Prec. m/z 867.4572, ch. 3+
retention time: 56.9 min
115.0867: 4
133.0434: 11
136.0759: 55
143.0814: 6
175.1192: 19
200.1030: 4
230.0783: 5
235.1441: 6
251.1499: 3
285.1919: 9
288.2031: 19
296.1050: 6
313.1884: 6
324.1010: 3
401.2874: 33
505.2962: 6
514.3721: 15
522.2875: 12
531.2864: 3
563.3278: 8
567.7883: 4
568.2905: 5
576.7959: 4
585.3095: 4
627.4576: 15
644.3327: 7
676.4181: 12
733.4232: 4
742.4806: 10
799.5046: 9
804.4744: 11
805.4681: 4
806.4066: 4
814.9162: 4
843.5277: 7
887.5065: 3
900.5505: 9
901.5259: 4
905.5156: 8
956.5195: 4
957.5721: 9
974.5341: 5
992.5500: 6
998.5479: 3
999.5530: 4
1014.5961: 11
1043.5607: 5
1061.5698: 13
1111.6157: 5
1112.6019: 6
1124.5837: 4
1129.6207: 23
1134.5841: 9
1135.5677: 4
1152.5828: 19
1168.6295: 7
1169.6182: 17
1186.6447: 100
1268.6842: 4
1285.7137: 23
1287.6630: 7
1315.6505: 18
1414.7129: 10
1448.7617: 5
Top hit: AAGIIHLGATSC(+57.02)YVGDNTD(+57.02)LIILR
Reliability: 0.45
Could also be: AAGIIHLGATSC(+57.02)YVGD(+57.02)NTDLIILR (0.25)
Neutral mass: 2599.350 Da
Annotated peaks (top candidate): 175.1192 [y1] | 288.2031 [y2] | 401.2874 [y3] | 514.3721 [y4] | 627.4576 [y5] | 799.5046 [y6] | 900.5505 [y7] | 1014.5961 [y8] | 1129.6207 [y9] | 1186.6447 [y10] | 1285.7137 [y11] | 143.0814 [b2] | 200.1030 [b3] | 313.1884 [b4] | 563.3278 [b6] | 676.4181 [b7] | 804.4744 [b9] | 905.5156 [b10] | 992.5500 [b11] | 1152.5828 [b12] | 576.7959 [b12++] | 1315.6505 [b13] | 1414.7129 [b14] | 1111.6157 [y9-H2O] | 1112.6019 [y9-NH3] | 1168.6295 [y10-H2O] | 1169.6182 [y10-NH3] | 585.3095 [y10-NH3++] | 1268.6842 [y11-NH3] | 887.5065 [b10-H2O] | 974.5341 [b11-H2O] | 1134.5841 [b12-H2O] | 567.7883 [b12-H2O++] | 115.0867 [a2] | 285.1919 [a4] | 1124.5837 [a12] | 230.0783 [int(DN)] | 251.1499 [int(IH)] | 296.1050 [int(C(+57.02)Y-CO)] | 324.1010 [int(C(+57.02)Y)] | 133.0434 [immonium C(cam)] | 136.0759 [immonium Y] | 568.2905 [b12-H2O++ 13C]

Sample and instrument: Species of origin: Homo sapiens. Protein digestion was performed with trypsin. Acquisition: HCD on Q Exactive.